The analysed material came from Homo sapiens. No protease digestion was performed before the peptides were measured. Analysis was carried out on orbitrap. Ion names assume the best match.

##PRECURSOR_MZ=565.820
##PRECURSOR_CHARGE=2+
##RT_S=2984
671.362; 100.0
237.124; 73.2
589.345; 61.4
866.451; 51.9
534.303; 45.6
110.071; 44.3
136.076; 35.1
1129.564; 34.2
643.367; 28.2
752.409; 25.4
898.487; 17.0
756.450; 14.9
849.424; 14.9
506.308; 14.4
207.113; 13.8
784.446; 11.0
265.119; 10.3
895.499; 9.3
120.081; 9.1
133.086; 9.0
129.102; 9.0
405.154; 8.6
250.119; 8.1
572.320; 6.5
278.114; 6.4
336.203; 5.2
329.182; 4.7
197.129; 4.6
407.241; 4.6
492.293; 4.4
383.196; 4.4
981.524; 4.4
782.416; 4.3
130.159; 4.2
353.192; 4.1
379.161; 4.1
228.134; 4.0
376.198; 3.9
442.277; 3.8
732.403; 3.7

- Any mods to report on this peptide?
  Modifications to report: none.

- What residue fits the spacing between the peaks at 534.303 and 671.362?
  Observed difference: 137.059. Matching residue: histidine (H). Residue mass: 137.059.

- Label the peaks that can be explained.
  534.303: b4+, 671.362: b5+ +H, 784.446: b6+ +I, 898.487: b7+ +N, 329.182: y3-H2O+, 981.524: b8-H2O+, 506.308: a4+, 643.367: a5+, 756.450: a6+, 110.071: imm(H), 136.076: imm(Y)

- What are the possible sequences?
  - RYTLHINTL: 0.98
Further peaks fit a co-eluting peptide: TYNYPVRAF [z=2] - 237.124: y2+, 265.119: b2+, 379.161: b3+, 492.293: y4+, 589.345: y5+, 752.409: y6+, 866.451: y7+